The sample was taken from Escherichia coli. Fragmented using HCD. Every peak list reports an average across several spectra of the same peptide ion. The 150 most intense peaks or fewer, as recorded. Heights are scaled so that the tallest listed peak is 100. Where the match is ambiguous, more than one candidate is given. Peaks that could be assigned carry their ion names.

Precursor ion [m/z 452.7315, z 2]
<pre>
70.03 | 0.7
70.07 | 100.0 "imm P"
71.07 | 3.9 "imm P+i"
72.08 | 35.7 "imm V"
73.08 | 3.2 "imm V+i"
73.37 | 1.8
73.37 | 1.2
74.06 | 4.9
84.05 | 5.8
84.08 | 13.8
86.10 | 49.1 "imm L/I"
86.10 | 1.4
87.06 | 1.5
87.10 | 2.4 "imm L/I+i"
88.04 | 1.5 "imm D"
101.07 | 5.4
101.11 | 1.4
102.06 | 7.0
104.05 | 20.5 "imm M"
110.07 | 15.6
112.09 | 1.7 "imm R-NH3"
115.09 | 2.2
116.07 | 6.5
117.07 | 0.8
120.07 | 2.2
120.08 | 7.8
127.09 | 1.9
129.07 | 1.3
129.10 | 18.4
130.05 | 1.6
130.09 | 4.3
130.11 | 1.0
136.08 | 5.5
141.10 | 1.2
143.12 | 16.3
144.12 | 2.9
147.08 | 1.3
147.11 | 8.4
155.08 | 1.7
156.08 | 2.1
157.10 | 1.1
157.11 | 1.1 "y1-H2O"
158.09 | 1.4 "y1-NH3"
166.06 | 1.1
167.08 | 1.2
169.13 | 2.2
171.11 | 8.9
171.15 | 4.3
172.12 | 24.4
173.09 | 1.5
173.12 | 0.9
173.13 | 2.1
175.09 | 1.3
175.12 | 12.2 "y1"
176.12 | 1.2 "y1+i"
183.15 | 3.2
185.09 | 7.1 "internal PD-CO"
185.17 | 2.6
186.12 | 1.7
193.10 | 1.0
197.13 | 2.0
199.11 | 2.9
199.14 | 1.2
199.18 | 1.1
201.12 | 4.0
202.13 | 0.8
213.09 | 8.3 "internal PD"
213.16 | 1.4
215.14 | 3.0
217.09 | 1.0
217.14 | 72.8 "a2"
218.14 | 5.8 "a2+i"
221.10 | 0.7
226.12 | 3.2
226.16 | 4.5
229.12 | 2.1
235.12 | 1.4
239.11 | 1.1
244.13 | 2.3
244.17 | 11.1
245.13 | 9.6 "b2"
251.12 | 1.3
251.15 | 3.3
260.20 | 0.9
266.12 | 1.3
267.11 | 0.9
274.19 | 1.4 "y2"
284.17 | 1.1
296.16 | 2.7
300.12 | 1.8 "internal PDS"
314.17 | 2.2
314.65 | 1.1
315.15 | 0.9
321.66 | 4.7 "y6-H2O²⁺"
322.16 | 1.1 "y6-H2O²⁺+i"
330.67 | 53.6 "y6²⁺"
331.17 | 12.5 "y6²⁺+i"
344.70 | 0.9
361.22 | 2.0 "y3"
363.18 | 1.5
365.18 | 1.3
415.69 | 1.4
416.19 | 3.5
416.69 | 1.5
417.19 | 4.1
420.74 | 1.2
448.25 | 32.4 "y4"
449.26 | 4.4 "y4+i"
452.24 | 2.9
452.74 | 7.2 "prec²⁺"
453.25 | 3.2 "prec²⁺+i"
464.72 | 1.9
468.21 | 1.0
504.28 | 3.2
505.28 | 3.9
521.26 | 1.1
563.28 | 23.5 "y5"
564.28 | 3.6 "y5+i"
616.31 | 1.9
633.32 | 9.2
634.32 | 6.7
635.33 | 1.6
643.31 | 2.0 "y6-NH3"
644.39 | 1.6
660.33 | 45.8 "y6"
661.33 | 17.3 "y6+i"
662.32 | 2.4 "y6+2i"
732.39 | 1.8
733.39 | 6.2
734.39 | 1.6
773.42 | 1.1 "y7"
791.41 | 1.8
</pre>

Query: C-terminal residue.
Arginine (R).

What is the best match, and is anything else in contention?
- MLPDSSVR	99%